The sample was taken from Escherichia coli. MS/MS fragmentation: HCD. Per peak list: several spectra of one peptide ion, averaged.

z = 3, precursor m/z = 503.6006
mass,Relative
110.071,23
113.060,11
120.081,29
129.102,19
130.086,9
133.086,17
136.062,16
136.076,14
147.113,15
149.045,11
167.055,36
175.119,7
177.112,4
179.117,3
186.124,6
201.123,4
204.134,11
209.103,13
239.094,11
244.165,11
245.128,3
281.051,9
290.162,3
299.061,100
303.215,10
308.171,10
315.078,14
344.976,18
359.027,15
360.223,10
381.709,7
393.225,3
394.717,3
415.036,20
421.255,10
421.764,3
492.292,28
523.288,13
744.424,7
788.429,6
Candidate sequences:
#1 HAVIALT(+79.97)SIYGVGK - about even
#2 HAVIALTS(+79.97)IYGVGK - about even
The peaks do not settle the modification site.
Source protein: Small ribosomal subunit protein uS13 (rpsM, P0A7S9)
Residues: 14-27
Organism: Escherichia coli
Fragment matches under the best match:
147.11 → y1
204.13 → y2
360.22 → y4
523.29 → y5
209.10 → b2
308.17 → b3
421.26 → b4
492.29 → b5
129.10 → y1-H2O
130.09 → y1-NH3
186.12 → y2-H2O
290.16 → b3-H2O
110.07 → H immonium
136.08 → Y immonium